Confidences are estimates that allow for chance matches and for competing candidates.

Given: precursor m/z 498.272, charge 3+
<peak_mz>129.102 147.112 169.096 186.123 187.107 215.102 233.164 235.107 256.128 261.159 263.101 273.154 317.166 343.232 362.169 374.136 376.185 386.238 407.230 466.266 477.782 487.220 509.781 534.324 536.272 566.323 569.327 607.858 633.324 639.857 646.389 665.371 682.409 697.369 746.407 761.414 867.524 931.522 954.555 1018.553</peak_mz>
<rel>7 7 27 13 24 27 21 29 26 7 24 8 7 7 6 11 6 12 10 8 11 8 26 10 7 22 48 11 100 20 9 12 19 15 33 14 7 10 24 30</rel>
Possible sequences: {"VDFLSK[+57.0215]LPEM[+15.9949]LK": "90%"}
PTMs: carbamidomethylation on K6 and oxidation on M10
Calculated mass: 1491.8007 Da
Intensity explained: 88%
Backbone bonds with an ion: 10 of 11
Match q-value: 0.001
Protein match: Glutathione S-transferase class-mu 26 kDa isozyme (P08515)
Taxon: Schistosoma japonicum
Identified fragments:
129.102 y1-H2O
147.112 y1
187.107 a2
215.102 b2
233.164 internal-FL-CO
235.107 internal-DF-CO
261.159 internal-FL
263.101 internal-DF
273.154 internal-SK[+57.0215]
317.166 y5^2
343.232 y3-CH4SO
362.169 b3
374.136 internal-PEM[+15.9949]
376.185 internal-DFL
386.238 internal-LSK[+57.0215]
407.230 y3
466.266 y7^2
477.782 y8-CH4SO^2
487.220 internal-LPEM[+15.9949]
509.781 y8^2
534.324 y9-CH4SO^2
536.272 y4
566.323 y9^2
569.327 y5-CH4SO
607.858 y10-CH4SO^2
633.324 y5
639.857 y10^2
665.371 y11-CH4SO^2
682.409 y6-CH4SO
697.369 y11^2
746.407 y6
867.524 y7-CH4SO
931.522 y7
954.555 y8-CH4SO
1018.553 y8

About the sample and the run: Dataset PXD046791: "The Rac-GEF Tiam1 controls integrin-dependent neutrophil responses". The biological material was derived from Mus musculus. Recorded for this sample: material: neutrophils; treatment: fMLP; bait GST-Rac1-G15A; extract: GST-Rac1-G15A pull-down, high-pH reversed-phase fractions. The protease used was trypsin. Instrument and fragmentation method: Orbitrap Fusion Lumos, HCD.